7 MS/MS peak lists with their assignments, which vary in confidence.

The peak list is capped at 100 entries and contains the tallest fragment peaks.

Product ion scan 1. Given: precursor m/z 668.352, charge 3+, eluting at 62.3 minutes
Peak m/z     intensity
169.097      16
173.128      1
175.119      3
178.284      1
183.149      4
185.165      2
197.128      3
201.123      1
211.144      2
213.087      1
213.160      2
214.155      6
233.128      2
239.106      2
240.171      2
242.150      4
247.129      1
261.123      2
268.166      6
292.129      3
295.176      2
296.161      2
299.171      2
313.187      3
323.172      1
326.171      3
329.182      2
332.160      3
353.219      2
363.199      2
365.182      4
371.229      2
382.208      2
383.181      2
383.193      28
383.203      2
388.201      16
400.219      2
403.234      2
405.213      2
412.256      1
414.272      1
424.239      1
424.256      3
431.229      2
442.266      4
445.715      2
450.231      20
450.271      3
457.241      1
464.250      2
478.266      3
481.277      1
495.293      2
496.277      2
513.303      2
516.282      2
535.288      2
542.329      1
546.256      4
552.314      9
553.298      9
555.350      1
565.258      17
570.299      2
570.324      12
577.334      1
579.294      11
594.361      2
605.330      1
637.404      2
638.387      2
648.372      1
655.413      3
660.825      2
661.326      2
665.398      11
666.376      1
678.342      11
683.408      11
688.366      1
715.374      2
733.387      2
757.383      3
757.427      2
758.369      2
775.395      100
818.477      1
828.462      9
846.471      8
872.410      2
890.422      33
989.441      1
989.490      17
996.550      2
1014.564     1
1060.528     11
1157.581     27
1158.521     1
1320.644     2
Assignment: QIASLGIYPAVDPLDSTSR (confident)
Modified residues: none | Chemical formula: C88H143N23O30 | Backbone bonds with an ion: 16 of 18 | From protein: ATP synthase subunit beta (atpD, P0ABB6) | Order taken from the database: Q1-I2, T17-S18
Labelled peaks: 169.097: int. PA, 173.128: int. SL-CO, 175.119: y_1, 183.149: int. PL-CO, 201.123: int. SL, 211.144: int. PL, 213.087: int. DP, 214.155: a_2, 233.128: int. YP-CO, 242.150: b_2, 261.123: int. YP, 268.166: int. PAV, 295.176: b_3-H2O, 296.161: b_3-NH3, 313.187: b_3, 326.171: int. DPL, 329.182: int. ASLG, 332.160: int. YPA, 363.199: y_3, 371.229: int. SLGI, 382.208: b_4-H2O, 383.193: b_4-NH3, 388.201: y_7(2+), 400.219: b_4, 431.229: int. GIYP, 445.715: y_8(2+), 450.231: y_4, 495.293: b_5-H2O, 496.277: b_5-NH3, 513.303: b_5, 542.329: a_6, 552.314: b_6-H2O, 553.298: b_6-NH3, 565.258: y_5, 570.324: b_6, 579.294: y_11(2+), 655.413: a_7, 660.825: y_12(2+), 661.326: y_12(2+) 13C, 665.398: b_7-H2O, 666.376: b_7-NH3, 678.342: y_6, 683.408: b_7, 757.383: y_7-H2O, 758.369: y_7-NH3, 775.395: y_7, 818.477: a_8, 828.462: b_8-H2O, 846.471: b_8, 872.410: y_8-H2O, 890.422: y_8, 989.490: y_9, 996.550: b_10-H2O, 1014.564: b_10, 1060.528: y_10, 1157.581: y_11, 1320.644: y_12

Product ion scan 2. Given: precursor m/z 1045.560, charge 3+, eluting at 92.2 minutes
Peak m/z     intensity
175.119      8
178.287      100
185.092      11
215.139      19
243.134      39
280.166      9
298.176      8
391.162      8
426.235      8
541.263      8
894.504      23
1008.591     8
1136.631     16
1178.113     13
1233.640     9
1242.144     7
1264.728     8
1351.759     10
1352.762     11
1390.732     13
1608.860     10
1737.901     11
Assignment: LELPSLQDFGALLEEQSKEISTTIAFVR (fairly confident)
Modified residues: none | Chemical formula: C141H228N34O46 | Backbone bonds with an ion: 8 of 27 | From protein: Pyruvate dehydrogenase E1 component (aceE, P0AFG9) | Order taken from the database: L1-E2, L3-L13, E15-Q16, E19-I20, S21-V27
Labelled peaks: 175.119: y_1, 185.092: int. PS, 215.139: a_2, 243.134: b_2, 280.166: int. LPS-H2O, 298.176: int. LPS, 391.162: int. QDF, 426.235: int. PSLQ, 541.263: int. PSLQD, 894.504: y_8, 1136.631: y_10, 1264.728: y_11, 1351.759: y_12, 1352.762: y_12 13C, 1608.860: y_14, 1737.901: y_15

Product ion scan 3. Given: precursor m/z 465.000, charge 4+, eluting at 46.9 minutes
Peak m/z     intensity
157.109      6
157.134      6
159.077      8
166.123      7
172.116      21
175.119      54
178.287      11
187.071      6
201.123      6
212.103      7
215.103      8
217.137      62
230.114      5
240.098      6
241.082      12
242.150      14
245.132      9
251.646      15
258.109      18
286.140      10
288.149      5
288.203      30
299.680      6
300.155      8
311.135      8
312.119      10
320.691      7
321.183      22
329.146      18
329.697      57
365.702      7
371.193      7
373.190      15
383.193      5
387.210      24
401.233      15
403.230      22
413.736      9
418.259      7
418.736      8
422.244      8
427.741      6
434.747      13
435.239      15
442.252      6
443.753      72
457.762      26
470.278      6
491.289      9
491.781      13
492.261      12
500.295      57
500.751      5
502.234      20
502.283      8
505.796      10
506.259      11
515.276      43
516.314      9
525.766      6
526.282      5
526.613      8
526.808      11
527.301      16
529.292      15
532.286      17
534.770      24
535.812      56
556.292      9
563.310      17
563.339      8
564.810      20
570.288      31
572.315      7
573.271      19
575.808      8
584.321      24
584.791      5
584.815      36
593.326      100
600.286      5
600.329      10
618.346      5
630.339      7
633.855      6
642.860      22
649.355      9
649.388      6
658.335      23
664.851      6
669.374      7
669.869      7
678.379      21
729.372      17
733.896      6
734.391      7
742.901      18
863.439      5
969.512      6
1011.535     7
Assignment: no peptide assigned

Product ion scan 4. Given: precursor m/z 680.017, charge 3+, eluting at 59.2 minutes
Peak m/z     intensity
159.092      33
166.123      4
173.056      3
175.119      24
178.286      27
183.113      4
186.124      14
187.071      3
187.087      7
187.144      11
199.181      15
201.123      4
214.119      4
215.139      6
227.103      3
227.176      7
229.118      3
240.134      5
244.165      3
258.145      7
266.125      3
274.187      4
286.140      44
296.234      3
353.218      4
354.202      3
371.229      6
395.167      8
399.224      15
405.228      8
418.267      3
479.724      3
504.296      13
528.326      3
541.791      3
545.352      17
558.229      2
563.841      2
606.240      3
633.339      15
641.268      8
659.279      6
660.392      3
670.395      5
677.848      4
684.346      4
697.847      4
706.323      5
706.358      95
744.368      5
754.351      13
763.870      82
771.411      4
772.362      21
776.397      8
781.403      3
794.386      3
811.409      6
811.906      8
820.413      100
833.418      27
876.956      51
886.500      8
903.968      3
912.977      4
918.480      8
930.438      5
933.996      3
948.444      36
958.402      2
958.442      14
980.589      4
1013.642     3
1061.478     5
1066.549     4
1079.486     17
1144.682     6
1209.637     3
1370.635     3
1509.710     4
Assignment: GDIIIDGGNTFFQDTIRR (confident)
Modified residues: none | Chemical formula: C89H140N26O29 | Backbone bonds with an ion: 9 of 17 | From protein: 6-phosphogluconate dehydrogenase, decarboxylating (gnd, P00350) | Order taken from the database: G1-D2, G8-T10, F11-D14, T15-R17
Labelled peaks: 173.056: b_2, 175.119: y_1, 187.144: int. TI-CO, 199.181: int. II-CO, 201.123: int. DI-CO, 215.139: int. TI, 227.176: int. II, 229.118: int. DI, 258.145: a_3, 286.140: b_3, 371.229: a_4, 399.224: b_4, 528.326: y_4-NH3, 541.791: y_8(2+), 545.352: y_4, 677.848: y_11(2+), 697.847: y_12-NH3(2+), 706.358: y_12(2+), 763.870: y_13(2+), 771.411: y_6-NH3, 811.409: y_14-H2O(2+), 811.906: y_14-NH3(2+), 820.413: y_14(2+), 876.956: y_15(2+), 918.480: y_7-NH3, 1509.710: y_13-NH3

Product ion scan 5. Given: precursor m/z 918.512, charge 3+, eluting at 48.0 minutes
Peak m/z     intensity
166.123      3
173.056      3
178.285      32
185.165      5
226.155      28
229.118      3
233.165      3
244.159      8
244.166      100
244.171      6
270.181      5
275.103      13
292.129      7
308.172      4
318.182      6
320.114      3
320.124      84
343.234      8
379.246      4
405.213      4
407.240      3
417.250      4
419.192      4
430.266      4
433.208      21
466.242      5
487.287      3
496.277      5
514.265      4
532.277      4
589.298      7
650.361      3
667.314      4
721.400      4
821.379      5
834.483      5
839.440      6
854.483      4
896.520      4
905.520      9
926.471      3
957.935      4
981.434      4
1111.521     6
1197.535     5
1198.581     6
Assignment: GVLKPGVELVEPTSGNTGIALAYVAAAR (tentative)
Labelled peaks: 270.181: b_3, 650.361: y_6, 721.400: y_7, 834.483: y_8, 905.520: y_9

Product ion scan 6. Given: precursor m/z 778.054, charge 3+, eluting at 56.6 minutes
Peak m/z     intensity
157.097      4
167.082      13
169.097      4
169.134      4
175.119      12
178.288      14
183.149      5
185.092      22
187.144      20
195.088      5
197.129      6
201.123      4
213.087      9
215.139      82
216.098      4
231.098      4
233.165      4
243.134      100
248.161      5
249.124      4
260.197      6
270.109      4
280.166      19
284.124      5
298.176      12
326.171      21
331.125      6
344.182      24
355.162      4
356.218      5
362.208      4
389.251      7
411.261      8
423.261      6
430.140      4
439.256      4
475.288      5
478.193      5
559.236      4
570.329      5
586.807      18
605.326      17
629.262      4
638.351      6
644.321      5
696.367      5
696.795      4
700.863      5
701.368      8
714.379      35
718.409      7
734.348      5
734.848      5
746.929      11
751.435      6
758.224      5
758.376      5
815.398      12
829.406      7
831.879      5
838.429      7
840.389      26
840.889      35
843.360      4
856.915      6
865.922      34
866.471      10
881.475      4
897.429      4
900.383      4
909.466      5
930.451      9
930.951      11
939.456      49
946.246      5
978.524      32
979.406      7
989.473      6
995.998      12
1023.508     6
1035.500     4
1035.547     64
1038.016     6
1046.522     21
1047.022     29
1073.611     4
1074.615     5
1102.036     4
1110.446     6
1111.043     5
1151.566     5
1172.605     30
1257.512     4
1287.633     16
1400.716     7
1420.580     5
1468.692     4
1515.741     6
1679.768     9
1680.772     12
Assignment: IELPSIPDGC(cam)VQNAHMFYIK (confident)
Modified residues: carbamidomethylation on C10 | Chemical formula: C105H162N26O30S2 | Backbone bonds with an ion: 12 of 19 | From protein: dTDP-4-amino-4,6-dideoxygalactose transaminase (wecE, P27833) | Order taken from the database: I1-E2, P4-I6, P7-D8, G9-V11, I19-K20
Labelled peaks: 215.139: a_2, 243.134: b_2, 260.197: y_2, 270.109: int. PDG, 280.166: int. LPS-H2O, 298.176: int. LPS, 326.171: int. IPD, 356.218: b_3, 411.261: int. LPSI, 423.261: y_3, 430.140: int. PDGC(cam), 570.329: y_4, 701.368: y_5, 734.348: y_12(2+), 734.848: y_12(2+) 13C, 831.879: y_14-NH3(2+), 838.429: y_6, 840.389: y_14(2+), 840.889: y_14(2+) 13C, 909.466: y_7, 1023.508: y_8, 1151.566: y_9, 1679.768: y_14, 1680.772: y_14 13C

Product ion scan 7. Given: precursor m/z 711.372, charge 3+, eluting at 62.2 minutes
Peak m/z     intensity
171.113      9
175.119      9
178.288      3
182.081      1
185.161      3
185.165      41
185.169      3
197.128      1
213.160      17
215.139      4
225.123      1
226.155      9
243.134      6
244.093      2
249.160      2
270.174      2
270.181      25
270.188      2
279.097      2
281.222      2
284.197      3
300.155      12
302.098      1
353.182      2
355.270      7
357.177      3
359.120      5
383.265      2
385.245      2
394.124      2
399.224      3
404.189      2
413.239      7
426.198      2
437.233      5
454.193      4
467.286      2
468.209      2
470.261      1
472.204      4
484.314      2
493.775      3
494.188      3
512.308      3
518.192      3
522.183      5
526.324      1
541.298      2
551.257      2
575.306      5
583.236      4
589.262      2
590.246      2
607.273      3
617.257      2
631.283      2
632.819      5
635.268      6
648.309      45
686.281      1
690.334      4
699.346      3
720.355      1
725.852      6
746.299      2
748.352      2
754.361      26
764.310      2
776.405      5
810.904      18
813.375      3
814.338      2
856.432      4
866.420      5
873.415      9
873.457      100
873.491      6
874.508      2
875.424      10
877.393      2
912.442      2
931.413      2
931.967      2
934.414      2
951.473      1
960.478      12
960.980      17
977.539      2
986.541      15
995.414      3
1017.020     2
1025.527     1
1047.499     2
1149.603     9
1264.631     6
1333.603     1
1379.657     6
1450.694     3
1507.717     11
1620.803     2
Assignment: VLGLELGADDYLPKPFNDR (confident)
Modified residues: none | Chemical formula: C97H150N24O30 | Backbone bonds with an ion: 17 of 18 | From protein: Transcriptional regulatory protein CpxR (cpxR, P0AE89) | Order taken from the database: N17-D18
Labelled peaks: 171.113: int. LG, 175.119: y_1, 185.165: a_2, 213.160: b_2, 215.139: int. LE-CO, 225.123: int. LE-H2O, 226.155: int. PK, 243.134: int. LE, 244.093: int. GAD, 270.181: b_3, 279.097: int. DY, 284.197: int. LGL, 300.155: int. GLE, 302.098: int. ADD, 355.270: a_4, 357.177: int. LGAD, 359.120: int. GADD, 383.265: b_4, 394.124: int. DDY, 404.189: y_3, 413.239: int. LGLE, 437.233: y_7(2+), 484.314: a_5, 493.775: y_8(2+), 512.308: b_5, 551.257: y_4, 575.306: y_9(2+), 631.283: y_5-NH3, 632.819: y_10(2+), 648.309: y_5, 690.334: y_11(2+), 699.346: int. PKPFND, 725.852: y_12(2+), 754.361: y_13(2+), 776.405: y_6, 810.904: y_14(2+), 856.432: y_7-NH3, 866.420: y_15-H2O(2+), 873.457: y_7, 875.424: y_15(2+), 931.967: y_16(2+), 951.473: y_17-H2O(2+), 960.478: y_17(2+), 960.980: y_17(2+) 13C, 986.541: y_8, 1017.020: y_18(2+), 1149.603: y_9, 1264.631: y_10, 1379.657: y_11, 1450.694: y_12, 1507.717: y_13, 1620.803: y_14

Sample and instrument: Sample origin: Escherichia coli. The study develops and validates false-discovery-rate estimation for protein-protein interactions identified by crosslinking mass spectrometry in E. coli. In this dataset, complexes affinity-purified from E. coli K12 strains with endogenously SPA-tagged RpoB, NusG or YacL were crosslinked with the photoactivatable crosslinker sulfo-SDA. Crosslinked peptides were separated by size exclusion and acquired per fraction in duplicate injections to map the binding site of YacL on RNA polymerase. Peptides were generated by digestion with trypsin. The measurements were made on Orbitrap Fusion Lumos.